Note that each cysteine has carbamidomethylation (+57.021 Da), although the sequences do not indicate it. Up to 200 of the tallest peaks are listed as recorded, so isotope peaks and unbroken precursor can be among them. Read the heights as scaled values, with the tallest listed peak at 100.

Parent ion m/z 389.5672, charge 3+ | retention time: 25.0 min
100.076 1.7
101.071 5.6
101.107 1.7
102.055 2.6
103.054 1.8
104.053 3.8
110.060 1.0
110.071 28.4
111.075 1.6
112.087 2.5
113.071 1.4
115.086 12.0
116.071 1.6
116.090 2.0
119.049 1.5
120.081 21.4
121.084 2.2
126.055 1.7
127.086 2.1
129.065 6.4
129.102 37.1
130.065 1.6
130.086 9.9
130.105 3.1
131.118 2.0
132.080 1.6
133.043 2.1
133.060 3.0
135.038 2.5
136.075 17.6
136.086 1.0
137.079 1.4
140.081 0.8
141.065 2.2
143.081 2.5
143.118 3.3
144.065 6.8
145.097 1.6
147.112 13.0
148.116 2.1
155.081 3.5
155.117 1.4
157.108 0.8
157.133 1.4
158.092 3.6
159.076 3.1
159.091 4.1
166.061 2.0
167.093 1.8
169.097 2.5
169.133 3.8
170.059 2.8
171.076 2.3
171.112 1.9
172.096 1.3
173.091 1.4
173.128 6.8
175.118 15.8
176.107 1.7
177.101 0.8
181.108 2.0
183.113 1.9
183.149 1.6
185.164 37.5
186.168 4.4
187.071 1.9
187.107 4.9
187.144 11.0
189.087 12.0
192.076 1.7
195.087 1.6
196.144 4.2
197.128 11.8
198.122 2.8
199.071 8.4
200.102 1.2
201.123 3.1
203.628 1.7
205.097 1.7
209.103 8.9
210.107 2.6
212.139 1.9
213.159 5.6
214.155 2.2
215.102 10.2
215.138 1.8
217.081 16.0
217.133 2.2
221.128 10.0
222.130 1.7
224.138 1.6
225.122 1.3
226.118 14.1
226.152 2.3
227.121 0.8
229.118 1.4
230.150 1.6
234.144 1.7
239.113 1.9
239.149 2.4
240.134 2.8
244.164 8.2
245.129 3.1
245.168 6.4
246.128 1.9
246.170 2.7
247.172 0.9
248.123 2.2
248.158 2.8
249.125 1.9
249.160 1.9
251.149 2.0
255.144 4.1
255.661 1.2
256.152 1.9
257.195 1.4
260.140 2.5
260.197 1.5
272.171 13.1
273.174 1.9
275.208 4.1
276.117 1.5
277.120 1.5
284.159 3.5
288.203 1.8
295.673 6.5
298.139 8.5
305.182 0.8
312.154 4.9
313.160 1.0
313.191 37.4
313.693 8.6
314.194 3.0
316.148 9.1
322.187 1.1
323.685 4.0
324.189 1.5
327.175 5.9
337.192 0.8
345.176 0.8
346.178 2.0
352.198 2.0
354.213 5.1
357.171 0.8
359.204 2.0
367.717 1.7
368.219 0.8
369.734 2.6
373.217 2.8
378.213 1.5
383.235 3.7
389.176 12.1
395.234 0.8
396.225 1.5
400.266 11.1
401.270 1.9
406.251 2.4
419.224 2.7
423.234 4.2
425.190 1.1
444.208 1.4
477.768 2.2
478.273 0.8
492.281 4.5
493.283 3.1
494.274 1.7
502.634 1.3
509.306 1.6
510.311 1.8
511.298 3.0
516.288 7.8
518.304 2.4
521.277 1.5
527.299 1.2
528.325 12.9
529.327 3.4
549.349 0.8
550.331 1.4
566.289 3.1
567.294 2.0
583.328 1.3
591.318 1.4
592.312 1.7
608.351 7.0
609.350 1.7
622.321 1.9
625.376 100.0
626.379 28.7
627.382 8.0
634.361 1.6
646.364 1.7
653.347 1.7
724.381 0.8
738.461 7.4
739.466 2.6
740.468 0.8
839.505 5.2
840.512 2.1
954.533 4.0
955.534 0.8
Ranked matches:
* LVDTLPQKPR - 99%
Formula: C52H91N15O15 | Calculated mass: 1165.6819 Da | Error: -1.8 ppm | Bonds covered: 9 of 9 | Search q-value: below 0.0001 | Protein: Uteroglobin (SCGB1A1, P11684) | Location: 65-74 | Neutral mass: 1165.680 Da
Labelled peaks:
175.118	y1
272.171	y2
400.266	y3
528.325	y4
625.376	y5
313.191	y5^2+
738.461	y6
369.734	y6^2+
839.505	y7
954.533	y8
477.768	y8^2+
527.299	y9^2+
213.159	b2
157.108	y1-H2O
158.092	y1-NH3
255.144	y2-NH3
383.235	y3-NH3
510.311	y4-H2O
511.298	y4-NH3
256.152	y4-NH3^2+
608.351	y5-NH3
518.304	y9-H2O^2+
185.164	a2
298.139	int(VDT-H2O)
316.148	int(VDT)
354.213	int(PQK)
101.071	Q immonium
101.107	K immonium
112.087	R-NH3 immonium
186.168	a2 isotope
273.174	y2 isotope
313.693	y5^2+ isotope
314.194	y5^2+ 2nd isotope
401.270	y3 isotope
478.273	y8^2+ isotope
529.327	y4 isotope
609.350	y5-NH3 isotope
626.379	y5 isotope
627.382	y5 2nd isotope
739.466	y6 isotope
740.468	y6 2nd isotope
840.512	y7 isotope
955.534	y8 isotope

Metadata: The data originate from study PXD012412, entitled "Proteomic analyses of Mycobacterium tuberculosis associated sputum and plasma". Species in the dataset: Mycobacterium tuberculosis and Homo sapiens. Recorded for this sample: extract: FASP tryptic digest. Digest: trypsin. Acquired on Q Exactive with HCD.